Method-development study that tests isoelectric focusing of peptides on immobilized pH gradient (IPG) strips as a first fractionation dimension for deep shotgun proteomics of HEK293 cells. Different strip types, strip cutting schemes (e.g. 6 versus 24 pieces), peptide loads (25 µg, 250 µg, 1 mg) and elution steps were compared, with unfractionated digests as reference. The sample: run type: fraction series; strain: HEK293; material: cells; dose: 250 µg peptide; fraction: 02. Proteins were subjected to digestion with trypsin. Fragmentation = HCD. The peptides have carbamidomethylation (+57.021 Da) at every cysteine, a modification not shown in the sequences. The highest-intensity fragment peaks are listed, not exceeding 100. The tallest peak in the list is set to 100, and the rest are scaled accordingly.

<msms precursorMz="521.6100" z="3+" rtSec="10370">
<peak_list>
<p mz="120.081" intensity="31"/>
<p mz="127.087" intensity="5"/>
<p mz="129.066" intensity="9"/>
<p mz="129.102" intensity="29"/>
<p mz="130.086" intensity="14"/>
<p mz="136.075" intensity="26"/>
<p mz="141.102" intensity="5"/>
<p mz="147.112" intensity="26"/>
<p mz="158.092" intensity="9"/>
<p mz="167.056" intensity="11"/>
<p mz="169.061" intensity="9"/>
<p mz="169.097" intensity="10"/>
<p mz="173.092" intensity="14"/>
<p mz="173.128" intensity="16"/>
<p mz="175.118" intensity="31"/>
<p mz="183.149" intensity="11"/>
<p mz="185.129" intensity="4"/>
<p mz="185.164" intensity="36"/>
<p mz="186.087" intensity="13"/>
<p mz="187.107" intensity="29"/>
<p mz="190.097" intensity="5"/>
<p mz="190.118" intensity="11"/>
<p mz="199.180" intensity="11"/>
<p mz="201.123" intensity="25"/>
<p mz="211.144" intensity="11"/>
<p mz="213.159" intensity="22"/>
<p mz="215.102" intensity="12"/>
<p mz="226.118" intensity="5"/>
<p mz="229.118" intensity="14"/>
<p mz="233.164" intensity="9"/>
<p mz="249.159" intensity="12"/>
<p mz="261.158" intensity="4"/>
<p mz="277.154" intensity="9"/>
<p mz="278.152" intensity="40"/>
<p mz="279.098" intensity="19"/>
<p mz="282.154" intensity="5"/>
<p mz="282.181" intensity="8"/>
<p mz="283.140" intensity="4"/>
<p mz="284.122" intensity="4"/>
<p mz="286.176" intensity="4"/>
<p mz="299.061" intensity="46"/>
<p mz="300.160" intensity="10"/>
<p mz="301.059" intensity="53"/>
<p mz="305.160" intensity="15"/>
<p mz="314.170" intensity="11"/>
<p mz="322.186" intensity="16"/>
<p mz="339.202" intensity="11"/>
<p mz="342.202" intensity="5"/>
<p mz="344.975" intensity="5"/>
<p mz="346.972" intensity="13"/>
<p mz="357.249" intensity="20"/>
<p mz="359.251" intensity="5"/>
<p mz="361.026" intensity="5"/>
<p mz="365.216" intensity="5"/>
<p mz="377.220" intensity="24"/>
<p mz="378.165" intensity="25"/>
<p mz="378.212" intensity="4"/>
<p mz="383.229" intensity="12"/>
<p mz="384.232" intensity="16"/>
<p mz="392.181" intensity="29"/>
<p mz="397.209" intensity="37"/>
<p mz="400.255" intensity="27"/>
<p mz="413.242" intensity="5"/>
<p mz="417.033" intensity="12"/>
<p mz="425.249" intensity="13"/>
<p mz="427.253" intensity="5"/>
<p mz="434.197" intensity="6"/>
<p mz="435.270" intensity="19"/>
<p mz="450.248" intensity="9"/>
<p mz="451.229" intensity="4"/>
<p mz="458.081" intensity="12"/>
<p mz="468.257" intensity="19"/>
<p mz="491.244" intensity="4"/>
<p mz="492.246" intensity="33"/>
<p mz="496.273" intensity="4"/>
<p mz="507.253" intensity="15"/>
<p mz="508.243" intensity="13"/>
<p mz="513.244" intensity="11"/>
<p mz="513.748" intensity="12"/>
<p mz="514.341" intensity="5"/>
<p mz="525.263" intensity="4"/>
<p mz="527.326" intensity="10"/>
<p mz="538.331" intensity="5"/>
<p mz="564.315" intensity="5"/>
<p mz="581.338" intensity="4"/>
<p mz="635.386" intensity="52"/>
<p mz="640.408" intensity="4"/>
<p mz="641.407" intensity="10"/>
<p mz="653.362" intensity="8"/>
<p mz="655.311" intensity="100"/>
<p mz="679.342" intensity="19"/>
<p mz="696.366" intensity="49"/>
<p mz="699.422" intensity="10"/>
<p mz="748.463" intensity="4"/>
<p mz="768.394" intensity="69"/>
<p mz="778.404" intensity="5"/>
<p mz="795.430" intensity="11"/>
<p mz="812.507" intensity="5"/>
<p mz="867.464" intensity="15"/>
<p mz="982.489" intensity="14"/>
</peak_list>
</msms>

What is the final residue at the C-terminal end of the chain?
K = lysine.

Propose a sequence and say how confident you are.
  [Carbamyl]-KQPALDVLYDVMK, 99%

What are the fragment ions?
655.311: y(5); 768.394: y(6); 696.366: b(6); 278.152: y(2); 397.209: int PALD; 492.246: y(4); 129.102: y(1)-H2O; 392.181: int LYD; 147.112: y(1); 136.075: imm Y; 378.165: int YDV; 377.220: y(3); 679.342: b(6)-NH3; 468.257: b(4); 867.464: y(7); 130.086: y(1)-NH3; 982.489: y(8); 795.430: b(7); 450.248: b(4)-H2O; 282.181: int PAL; 226.118: b(4)-NH3++; 282.154: b(2)-H2O; 564.315: b(5)-NH3; 778.404: b(7)-NH3; 581.338: b(5); 451.229: b(4)-NH3; 283.140: b(2)-NH3; 496.273: int PALDV

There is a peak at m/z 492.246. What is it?
The ion y(4) accounts for m/z 492.246: the last 4 residues (DVMK), charge 1+.